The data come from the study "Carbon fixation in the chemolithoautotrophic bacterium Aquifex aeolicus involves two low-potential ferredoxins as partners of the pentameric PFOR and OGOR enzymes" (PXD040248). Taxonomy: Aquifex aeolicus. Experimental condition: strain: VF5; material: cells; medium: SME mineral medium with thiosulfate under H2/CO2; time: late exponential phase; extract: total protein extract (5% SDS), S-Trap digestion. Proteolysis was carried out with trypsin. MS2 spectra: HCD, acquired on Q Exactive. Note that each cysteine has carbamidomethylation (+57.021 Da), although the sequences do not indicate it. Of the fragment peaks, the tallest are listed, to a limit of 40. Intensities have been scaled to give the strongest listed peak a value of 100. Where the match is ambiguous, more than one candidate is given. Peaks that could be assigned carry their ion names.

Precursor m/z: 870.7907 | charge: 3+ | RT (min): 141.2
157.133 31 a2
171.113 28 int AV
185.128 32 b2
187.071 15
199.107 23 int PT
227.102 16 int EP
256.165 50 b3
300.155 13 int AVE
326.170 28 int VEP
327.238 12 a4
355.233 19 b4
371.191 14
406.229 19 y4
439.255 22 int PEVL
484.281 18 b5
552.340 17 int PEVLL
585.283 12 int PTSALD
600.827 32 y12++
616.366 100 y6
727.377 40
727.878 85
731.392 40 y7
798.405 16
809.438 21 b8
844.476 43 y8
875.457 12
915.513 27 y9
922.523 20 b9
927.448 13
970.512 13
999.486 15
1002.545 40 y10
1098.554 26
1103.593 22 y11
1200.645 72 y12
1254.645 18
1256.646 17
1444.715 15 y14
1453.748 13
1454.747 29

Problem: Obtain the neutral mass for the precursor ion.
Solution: Computed: 2609.350 Da. Method: (m/z − 1.00728) × 3.

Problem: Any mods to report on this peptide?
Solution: Modifications to report: none.

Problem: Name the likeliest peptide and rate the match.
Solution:
1. AIAVEPEVLLMDEPTSALDPISTAK 99%

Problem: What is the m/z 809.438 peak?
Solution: The peak at m/z 809.438 comes from b8, that is, the first 8 residues (AIAVEPEV), charge 1+.

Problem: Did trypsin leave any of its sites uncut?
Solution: Missed sites: 0.